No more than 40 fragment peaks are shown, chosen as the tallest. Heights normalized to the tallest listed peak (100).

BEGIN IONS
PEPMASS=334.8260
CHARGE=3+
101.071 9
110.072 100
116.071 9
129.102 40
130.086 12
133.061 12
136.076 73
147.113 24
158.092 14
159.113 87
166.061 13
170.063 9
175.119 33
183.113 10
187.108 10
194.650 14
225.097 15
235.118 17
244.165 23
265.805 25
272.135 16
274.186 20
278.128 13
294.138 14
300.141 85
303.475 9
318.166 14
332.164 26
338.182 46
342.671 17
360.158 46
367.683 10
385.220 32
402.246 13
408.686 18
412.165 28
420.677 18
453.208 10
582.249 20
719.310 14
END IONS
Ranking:
1. SVPHEDYR (very strong, 99%)
Elemental formula: C43H63N13O15 | Backbone bonds with an ion: 6 of 7 | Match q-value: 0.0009 | Source protein: Myelin expression factor 2 (Myef2, Q8C854) | Position in protein: 302-309 | Order taken from the database: S1-V2
What each peak is:
- y1, 175.119
- y2, 338.182
- y3, 453.208
- y4, 582.249
- y5, 719.310
- y5++, 360.158
- y6++, 408.686
- b2, 187.108
- y1-NH3, 158.092
- a2, 159.113
- internal PH, 235.118
- Imm-H, 110.072
- Imm-Y, 136.076

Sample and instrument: Sampled organism(s): Mus musculus. Conditions of this sample: material: brain. For digestion, trypsin was used. The instrument used was Q Exactive.